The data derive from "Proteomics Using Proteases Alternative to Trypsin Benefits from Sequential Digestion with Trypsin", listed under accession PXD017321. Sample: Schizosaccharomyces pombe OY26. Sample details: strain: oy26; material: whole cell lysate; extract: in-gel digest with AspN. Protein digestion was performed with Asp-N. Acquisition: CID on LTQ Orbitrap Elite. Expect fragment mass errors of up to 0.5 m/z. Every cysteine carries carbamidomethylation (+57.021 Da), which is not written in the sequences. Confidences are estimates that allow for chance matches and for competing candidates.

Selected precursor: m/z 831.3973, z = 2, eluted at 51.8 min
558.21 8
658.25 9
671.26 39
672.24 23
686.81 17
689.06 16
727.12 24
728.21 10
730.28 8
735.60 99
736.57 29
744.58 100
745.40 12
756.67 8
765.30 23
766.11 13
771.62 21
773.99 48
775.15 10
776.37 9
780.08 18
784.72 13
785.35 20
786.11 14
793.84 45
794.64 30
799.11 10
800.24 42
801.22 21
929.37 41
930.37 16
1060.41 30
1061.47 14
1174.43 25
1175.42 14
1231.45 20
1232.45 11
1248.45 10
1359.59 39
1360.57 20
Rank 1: DQSRAIEEMNGKQVG
Estimated probability: 0.99
Not ruled out: n/a
Molecular formula: C66H112N22O26S
Monoisotopic mass: 1660.7839 Da
Error: -2.3 ppm
Matched intensity: 53%
Cleavages seen: 11 of 14
Protein: Single-stranded TG1-3 DNA-binding protein (tcg1, Q9HEQ9)
Taxon: Schizosaccharomyces pombe
Peak labels: 744.58 = b13++ | 773.99 = y14++ | 793.84 = b14++ | 800.24 = b7+ | 929.37 = b8+ | 1359.59 = b12+ | 671.26 = b6+ | 1060.41 = b9+ | 1174.43 = b10+ | 801.22 = b7+ isotope | 1360.57 = b12+ isotope | 1231.45 = b11+ | 930.37 = b8+ isotope | 1061.47 = b9+ isotope | 1232.45 = b11+ isotope | 558.21 = b5+